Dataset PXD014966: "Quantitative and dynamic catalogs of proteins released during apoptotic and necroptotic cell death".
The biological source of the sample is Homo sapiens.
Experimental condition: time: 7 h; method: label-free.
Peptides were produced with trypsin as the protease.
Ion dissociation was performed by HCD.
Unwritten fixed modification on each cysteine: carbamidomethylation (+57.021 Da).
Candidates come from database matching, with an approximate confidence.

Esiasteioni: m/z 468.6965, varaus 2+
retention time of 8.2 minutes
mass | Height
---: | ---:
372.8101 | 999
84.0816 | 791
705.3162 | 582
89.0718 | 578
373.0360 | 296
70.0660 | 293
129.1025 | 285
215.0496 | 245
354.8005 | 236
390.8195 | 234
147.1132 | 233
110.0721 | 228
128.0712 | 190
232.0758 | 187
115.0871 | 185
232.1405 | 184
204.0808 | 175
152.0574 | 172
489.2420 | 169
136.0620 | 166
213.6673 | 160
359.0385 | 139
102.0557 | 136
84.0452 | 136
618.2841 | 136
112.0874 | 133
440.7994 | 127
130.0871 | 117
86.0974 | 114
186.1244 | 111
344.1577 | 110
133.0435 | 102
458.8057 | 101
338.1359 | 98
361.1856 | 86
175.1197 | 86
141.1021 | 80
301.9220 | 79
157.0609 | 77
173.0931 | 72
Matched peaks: y1 at 175.12 | y2 at 232.14 | y3 at 361.19 | y4 at 489.24 | y5 at 618.28 | y6 at 705.32 | b2 at 232.08 | y3-NH3 at 344.16 | a2 at 204.08 | immonium E-H2O at 84.05 | immonium E at 102.06 | immonium R-NH3 at 112.09 | immonium C(cam) at 133.04
Match: ACSEQEGR
Confidence: 0.99
Elemental formula: C34H57N13O16S
Precursor mass error: +1.9 ppm
Matched intensity: 26%
Cleavages seen: 6 of 7
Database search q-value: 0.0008
Protein match: Syntaxin-16 (STX16, O14662)
Protein's organism: Homo sapiens
Precursor neutral mass: 935.378 Da
Residues the ladder does not order: A1-C2